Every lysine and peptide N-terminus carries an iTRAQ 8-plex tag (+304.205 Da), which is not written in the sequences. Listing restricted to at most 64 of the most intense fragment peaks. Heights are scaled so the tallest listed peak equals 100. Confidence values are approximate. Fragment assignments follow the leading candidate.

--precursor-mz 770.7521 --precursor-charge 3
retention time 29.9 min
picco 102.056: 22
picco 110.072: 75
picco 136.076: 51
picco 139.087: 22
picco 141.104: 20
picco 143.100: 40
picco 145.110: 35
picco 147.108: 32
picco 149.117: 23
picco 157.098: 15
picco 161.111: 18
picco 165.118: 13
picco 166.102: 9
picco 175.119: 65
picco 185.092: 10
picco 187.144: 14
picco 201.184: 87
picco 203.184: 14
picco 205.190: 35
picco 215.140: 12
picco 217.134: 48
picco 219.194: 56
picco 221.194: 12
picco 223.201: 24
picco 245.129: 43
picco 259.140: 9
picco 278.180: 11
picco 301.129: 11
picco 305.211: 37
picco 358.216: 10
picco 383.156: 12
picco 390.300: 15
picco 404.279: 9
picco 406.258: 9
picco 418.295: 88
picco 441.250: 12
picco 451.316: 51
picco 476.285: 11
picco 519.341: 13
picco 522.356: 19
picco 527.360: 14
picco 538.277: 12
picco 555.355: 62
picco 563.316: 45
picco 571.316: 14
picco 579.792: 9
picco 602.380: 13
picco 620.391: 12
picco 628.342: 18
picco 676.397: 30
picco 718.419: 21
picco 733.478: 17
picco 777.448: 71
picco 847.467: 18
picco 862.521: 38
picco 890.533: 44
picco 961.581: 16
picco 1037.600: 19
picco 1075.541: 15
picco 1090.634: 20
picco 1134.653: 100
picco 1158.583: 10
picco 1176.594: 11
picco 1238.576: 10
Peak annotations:
| m/z | ion |
|---|---|
| 175.119 | y1 +R |
| 476.285 | y4 +SIT |
| 563.316 | y5 +S |
| 676.397 | y6 +I |
| 777.448 | y7 +T |
| 890.533 | y8 +L |
| 1037.600 | y9 +F |
| 1134.653 | y10 +P |
| 418.295 | b1 +I |
| 555.355 | b2 +H |
| 278.180 | b2 2+ |
| 718.419 | b3 +Y |
| 847.467 | b4 +E |
| 1075.541 | b6 +NN |
| 538.277 | b6 2+ |
| 1176.594 | b7 +T |
| 259.140 | y2-NH3 |
| 1158.583 | b7-H2O |
| 579.792 | b7-H2O 2+ |
| 390.300 | a1 |
| 527.360 | a2 |
| 187.144 | int. LT-CO |
| 215.140 | int. LT |
| 217.134 | int. PF-CO |
| 245.129 | int. PF |
| 301.129 | int. HY |
| 102.056 | imm E |
| 110.072 | imm H |
| 136.076 | imm Y |
| 305.211 | cleaved tag |
Proposed sequence: IHYENNTPFLTISSITR
Posterior probability: 99%
Other possibilities: n/a
Modified residues: only the fixed ones | Molecular formula: C97[13C]7H164N27[15N]O31 | Precursor mass error: +1.0 ppm | Matched intensity: 57% | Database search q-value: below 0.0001 | Protein's organism: Acanthochromis polyacanthus | Observed mass: 2309.234 Da

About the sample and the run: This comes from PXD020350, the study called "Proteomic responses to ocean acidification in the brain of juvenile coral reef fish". The sample was taken from Acanthochromis polyacanthus. Experimental condition: material: whole brain; time: juvenile, 5 weeks old; extract: protein, tryptic peptides, SCX fractionated; mixed channels: control and elevated CO2 (short-term, long-term, inter-generational) for sensitive and tolerant parental phenotypes. Protein cleavage by trypsin. The instrument was Q Exactive HF.